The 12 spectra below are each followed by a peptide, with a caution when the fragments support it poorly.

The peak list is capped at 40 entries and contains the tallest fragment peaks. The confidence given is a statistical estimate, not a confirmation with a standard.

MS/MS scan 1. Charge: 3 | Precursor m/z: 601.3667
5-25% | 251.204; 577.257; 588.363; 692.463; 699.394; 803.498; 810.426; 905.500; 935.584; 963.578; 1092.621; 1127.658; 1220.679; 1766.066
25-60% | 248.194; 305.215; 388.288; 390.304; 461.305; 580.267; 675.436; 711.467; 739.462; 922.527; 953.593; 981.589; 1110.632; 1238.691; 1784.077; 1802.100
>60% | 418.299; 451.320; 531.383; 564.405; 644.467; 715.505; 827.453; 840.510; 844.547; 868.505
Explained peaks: 305.215 is intact tag, 390.304 is a1, 418.299 is b1, 451.320 is y1, 531.383 is b2, 564.405 is y2, 644.467 is b3, 675.436 is y3-NH3, 692.463 is y3, 715.505 is b4, 803.498 is y4-H2O, 840.510 is a5, 868.505 is b5, 953.593 is a6, 963.578 is b6-H2O, 981.589 is b6, 1092.621 is b7-H2O, 1110.632 is b7, 1220.679 is b8-H2O, 1238.691 is b8
Match: [+304.2071]-ILLAELEQLK[+304.2071] plus an aluminium ion in place of three protons (+23.958 Da), site not determined
Reliability: probable

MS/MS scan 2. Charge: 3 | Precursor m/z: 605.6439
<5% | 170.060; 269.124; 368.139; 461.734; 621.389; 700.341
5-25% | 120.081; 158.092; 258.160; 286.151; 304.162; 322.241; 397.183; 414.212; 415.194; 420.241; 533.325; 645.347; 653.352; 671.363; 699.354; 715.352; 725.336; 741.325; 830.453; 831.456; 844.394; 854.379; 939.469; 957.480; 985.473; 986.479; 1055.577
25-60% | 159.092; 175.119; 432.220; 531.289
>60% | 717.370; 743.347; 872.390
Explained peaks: 158.092 is y1-NH3, 159.092 is imm(W), 175.119 is y1, 286.151 is y2-H2O, 304.162 is y2, 414.212 is y3-H2O, 415.194 is y3-NH3, 420.241 is b1, 432.220 is y3, 531.289 is y4, 533.325 is b2, 699.354 is y5-H2O, 700.341 is y5-NH3, 715.352 is a4, 717.370 is y5, 725.336 is b4-H2O, 743.347 is b4, 830.453 is y6, 844.394 is a5, 854.379 is b5-H2O, 872.390 is b5, 957.480 is a6, 985.473 is b6, 986.479 is b6 iso1
Match: [+304.2071]-DLADELLWVQER plus an aluminium ion in place of three protons (+23.958 Da), site not determined
Reliability: probable

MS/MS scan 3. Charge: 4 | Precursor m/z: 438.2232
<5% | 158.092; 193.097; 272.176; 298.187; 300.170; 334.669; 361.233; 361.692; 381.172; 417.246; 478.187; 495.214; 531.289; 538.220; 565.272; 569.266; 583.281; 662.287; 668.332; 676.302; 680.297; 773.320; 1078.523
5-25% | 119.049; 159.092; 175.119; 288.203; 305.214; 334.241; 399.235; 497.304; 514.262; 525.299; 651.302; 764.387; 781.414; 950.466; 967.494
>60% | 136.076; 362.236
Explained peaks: nothing assigned
Match: no peptide assigned

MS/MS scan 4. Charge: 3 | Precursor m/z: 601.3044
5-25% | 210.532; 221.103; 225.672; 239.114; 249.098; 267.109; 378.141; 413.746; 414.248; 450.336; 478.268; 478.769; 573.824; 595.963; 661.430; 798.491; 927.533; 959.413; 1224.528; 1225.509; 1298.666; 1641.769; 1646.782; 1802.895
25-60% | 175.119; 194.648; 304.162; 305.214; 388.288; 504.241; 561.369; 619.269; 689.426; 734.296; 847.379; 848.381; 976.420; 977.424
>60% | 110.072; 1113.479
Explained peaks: 110.072 is imm(H), 175.119 is y1, 239.114 is int. HE-CO, 249.098 is int. HE-H2O, 267.109 is int. HE, 304.162 is y2, 305.214 is intact tag, 413.746 is b4++, 478.268 is b5++, 504.241 is y4, 561.369 is b2, 619.269 is y5, 661.430 is a3, 689.426 is b3, 734.296 is y6, 847.379 is y7, 976.420 is y8, 1113.479 is y9, 1298.666 is b8
Match: K[+304.2071]QQHELDDAEER
Reliability: probable
Next best: [+304.2071]-KQQHELDDAEER - unlikely
Error: -0.7 ppm

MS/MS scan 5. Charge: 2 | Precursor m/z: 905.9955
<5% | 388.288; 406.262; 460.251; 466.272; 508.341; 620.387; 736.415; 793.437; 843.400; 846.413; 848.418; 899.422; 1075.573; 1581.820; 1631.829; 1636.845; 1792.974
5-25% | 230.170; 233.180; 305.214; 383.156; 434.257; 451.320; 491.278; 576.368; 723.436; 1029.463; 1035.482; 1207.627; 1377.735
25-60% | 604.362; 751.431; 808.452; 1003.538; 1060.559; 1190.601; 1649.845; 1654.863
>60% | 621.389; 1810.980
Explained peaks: 305.214 is intact tag, 383.156 is int. PP[+15.9949]GD, 406.262 is a1, 434.257 is b1, 451.320 is y1, 491.278 is b2, 508.341 is y2, 576.368 is a3, 604.362 is b3, 621.389 is y3, 723.436 is a4, 736.415 is y4, 751.431 is b4, 793.437 is y5, 808.452 is b5, 1003.538 is y7, 1060.559 is y8, 1075.573 is b8, 1190.601 is b9, 1207.627 is y9, 1377.735 is y11, 1810.980 is precursor
Match: [+304.2071]-EGLFGPP[+15.9949]GDP[+15.9949]GK[+304.2071]
Reliability: likely

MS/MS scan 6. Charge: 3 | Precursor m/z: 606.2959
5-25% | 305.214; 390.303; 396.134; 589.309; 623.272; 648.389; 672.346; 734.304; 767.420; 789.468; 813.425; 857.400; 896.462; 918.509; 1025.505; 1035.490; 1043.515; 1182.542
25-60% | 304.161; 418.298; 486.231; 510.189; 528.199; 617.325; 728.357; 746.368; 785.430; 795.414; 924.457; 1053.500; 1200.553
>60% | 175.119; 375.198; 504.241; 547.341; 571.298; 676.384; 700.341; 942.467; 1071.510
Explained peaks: 175.119 is y1, 304.161 is y2, 305.214 is intact tag, 375.198 is y3, 390.303 is a1, 396.134 is int. ELE[+23.9581], 418.298 is b1, 486.231 is y4-H2O, 504.241 is y4, 547.341 is b2, 617.325 is y5, 648.389 is a3, 676.384 is b3, 728.357 is y6-H2O, 746.368 is y6, 789.468 is b4, 857.400 is y7-H2O, 924.457 is b5-H2O, 942.467 is b5, 1043.515 is a6, 1053.500 is b6-H2O, 1071.510 is b6, 1182.542 is b7-H2O, 1200.553 is b7
Match: [+304.2071]-IEELEEELEAER with an aluminium ion in place of three protons (+23.958 Da); the site is not settled
Reliability: possible
Next best: [+304.2071]-IEELEEEIEAER + an aluminium ion in place of three protons (+23.958 Da) (site open) - possible

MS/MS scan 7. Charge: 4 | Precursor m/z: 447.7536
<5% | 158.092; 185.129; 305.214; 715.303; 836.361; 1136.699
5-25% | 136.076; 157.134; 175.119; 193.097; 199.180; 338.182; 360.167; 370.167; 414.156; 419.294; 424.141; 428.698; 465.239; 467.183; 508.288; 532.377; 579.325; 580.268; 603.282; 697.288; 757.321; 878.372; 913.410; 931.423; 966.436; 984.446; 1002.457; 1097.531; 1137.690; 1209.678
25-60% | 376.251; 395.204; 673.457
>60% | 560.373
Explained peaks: 136.076 is imm(Y), 157.134 is int. AL-CO, 158.092 is y1-NH3, 175.119 is y1, 185.129 is int. AL, 305.214 is intact tag, 338.182 is y2, 376.251 is b1, 395.204 is y3, 419.294 is a2, 428.698 is y8-H2O++, 508.288 is y4, 532.377 is a3, 560.373 is b3, 579.325 is y5, 673.457 is b4, 757.321 is y7-H2O, 913.410 is y9-H2O, 931.423 is y9, 984.446 is y10-H2O, 1002.457 is y10, 1097.531 is y11-H2O, 1209.678 is b10
Match: [+304.2071]-AALLLAGVGDALGYR plus an aluminium ion in place of three protons (+23.958 Da), site not determined
Reliability: probable

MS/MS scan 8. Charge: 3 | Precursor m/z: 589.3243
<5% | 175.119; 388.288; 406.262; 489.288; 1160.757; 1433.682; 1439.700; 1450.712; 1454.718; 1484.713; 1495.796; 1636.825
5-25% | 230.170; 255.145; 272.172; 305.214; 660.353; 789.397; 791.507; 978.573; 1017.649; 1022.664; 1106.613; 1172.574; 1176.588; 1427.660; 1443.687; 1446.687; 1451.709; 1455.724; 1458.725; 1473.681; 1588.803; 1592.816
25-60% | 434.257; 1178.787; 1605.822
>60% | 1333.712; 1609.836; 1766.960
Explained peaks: 175.119 is y1, 255.145 is y2-NH3, 272.172 is y2, 305.214 is intact tag, 406.262 is a1, 434.257 is b1, 489.288 is y6++, 660.353 is b3, 789.397 is b4, 791.507 is y4, 1106.613 is y7
Match: [+304.2071]-EPEEGESK[+304.2071]PR
Reliability: probable
Error: +0.4 ppm

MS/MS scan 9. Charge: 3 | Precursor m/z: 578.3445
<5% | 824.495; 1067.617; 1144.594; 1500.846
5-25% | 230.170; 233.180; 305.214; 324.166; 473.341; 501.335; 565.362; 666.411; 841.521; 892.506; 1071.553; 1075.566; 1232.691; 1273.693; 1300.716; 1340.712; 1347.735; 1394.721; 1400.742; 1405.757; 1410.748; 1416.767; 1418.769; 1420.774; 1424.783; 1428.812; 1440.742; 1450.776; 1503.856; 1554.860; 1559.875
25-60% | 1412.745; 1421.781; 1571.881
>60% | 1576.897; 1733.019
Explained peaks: 305.214 is intact tag, 473.341 is a2, 501.335 is b2, 565.362 is y3, 666.411 is y4, 824.495 is b5-NH3, 841.521 is b5, 892.506 is y6, 1067.617 is b7, 1232.691 is y9, 1733.019 is precursor
Match: [+304.2071]-PVPSRPETGGK[+304.2071]
Reliability: likely

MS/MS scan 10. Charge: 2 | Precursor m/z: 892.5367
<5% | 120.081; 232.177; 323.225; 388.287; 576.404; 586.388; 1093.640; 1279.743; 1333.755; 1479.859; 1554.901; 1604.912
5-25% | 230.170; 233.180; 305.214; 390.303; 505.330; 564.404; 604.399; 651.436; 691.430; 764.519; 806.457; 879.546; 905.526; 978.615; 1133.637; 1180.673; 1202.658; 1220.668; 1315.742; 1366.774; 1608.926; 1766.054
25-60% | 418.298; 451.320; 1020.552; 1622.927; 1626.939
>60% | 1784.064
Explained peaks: 305.214 is intact tag, 390.303 is a1, 418.298 is b1, 451.320 is y1, 505.330 is b2, 564.404 is y2, 576.404 is a3, 586.388 is b3-H2O, 604.399 is b3, 651.436 is y3, 691.430 is b4, 764.519 is y4, 806.457 is b5, 879.546 is y5, 905.526 is b6, 978.615 is y6, 1020.552 is b7, 1093.640 is y7, 1133.637 is b8, 1180.673 is y8, 1202.658 is b9-H2O, 1220.668 is b9, 1279.743 is y9, 1315.742 is b10-H2O, 1333.755 is b10, 1366.774 is y10, 1784.064 is precursor
Match: [+304.2071]-ISVSDVDLSLK[+304.2071]
Reliability: likely

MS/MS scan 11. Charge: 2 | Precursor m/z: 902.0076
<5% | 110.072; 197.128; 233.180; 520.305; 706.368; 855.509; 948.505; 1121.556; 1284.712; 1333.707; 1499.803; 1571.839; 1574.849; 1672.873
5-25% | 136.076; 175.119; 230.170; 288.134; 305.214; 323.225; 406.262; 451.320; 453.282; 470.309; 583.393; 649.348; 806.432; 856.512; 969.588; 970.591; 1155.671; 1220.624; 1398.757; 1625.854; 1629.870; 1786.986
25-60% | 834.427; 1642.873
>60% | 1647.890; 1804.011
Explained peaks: 175.119 is y1, 305.214 is intact tag, 406.262 is b1, 453.282 is y4-NH3, 470.309 is y4, 520.305 is b2, 583.393 is y5, 649.348 is b3, 706.368 is b4, 806.432 is a5, 834.427 is b5, 855.509 is y7-NH3, 969.588 is y8, 1121.556 is b7, 1220.624 is b8, 1333.707 is b9
Match: [+304.2071]-TNEGQPW[+3.9949]VLPVVR
Reliability: probable
Error: -0.3 ppm

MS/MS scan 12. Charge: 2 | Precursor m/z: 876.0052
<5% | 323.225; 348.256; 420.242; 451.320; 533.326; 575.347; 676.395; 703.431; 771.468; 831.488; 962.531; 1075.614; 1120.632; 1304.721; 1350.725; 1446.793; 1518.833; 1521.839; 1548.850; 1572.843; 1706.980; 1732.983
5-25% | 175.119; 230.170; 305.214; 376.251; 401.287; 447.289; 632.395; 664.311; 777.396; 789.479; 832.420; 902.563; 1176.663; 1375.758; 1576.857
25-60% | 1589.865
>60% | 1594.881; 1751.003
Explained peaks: 175.119 is y1, 305.214 is intact tag, 348.256 is a1, 376.251 is b1, 401.287 is y3, 447.289 is b2, 575.347 is b3, 676.395 is b4, 771.468 is b5-H2O, 789.479 is b5, 832.420 is y6-NH3, 902.563 is b6, 962.531 is y7, 1075.614 is y8, 1120.632 is b7, 1176.663 is y9, 1304.721 is y10, 1350.725 is b9, 1375.758 is y11, 1751.003 is precursor
Match: [+304.2071]-AAQTLLW[+31.9898]TELIR
Reliability: probable
Error: +0.5 ppm

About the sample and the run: Sample organism: Python bivittatus. The sample was digested using trypsin. MS used: Q Exactive HF-X. Fragments with a clear isotope pattern were recalculated as singly charged ions.